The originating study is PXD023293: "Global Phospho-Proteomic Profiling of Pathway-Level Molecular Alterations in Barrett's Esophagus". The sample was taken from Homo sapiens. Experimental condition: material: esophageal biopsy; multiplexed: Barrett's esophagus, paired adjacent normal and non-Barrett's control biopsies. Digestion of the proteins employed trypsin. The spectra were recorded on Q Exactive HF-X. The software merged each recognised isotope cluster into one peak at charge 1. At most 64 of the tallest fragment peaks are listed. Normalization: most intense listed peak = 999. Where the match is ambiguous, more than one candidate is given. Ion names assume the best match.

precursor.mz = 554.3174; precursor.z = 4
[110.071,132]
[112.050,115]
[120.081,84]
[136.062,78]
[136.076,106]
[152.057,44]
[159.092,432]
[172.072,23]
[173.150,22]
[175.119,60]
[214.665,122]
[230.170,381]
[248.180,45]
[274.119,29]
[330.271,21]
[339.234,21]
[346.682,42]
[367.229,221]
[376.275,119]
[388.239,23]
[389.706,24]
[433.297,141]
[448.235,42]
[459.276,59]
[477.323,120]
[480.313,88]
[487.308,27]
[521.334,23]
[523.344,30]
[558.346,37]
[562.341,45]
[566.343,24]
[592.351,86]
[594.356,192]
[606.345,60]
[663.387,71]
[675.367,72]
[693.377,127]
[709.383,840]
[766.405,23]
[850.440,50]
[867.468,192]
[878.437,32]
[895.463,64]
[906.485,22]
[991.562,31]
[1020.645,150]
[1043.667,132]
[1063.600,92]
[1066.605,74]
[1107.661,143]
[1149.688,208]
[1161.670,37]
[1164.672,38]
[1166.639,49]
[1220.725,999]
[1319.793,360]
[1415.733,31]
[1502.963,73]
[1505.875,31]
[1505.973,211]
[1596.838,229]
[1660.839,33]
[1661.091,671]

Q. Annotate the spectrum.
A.
376.28,y1+ +K(+229.16)
433.30,y2+ +G
562.34,y3+ +E
663.39,y4+ +T
1020.65,y5+ +K(+229.16)
1149.69,y6+ +E
1220.73,y7+ +A
1319.79,y8+ +V
1505.88,y9+ +W
367.23,b1+ +(+229.16)-H
480.31,b2+ +I
594.36,b3+ +N
709.38,b4+ +D
895.46,b5+ +W
448.24,b5++
566.34,y6-H2O++
346.68,b4-NH3++
878.44,b5-NH3+
339.23,a1+
867.47,a5+
487.31,EK(+229.16) internal
558.35,AEK(+229.16) internal
110.07,Imm-H
159.09,Imm-W
230.17,intact tag

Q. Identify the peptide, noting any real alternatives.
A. (+229.16)-HINDWVAEK(+229.16)TEGK(+229.16)
Estimated probability: 99%

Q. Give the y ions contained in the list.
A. y1, y2, y3, y4, y5, y6, y7, y8 and y9.

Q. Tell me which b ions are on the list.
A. b1, b2, b3, b4 and b5.

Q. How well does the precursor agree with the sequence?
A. The computed m/z is 554.3176; the error is therefore -0.4 ppm.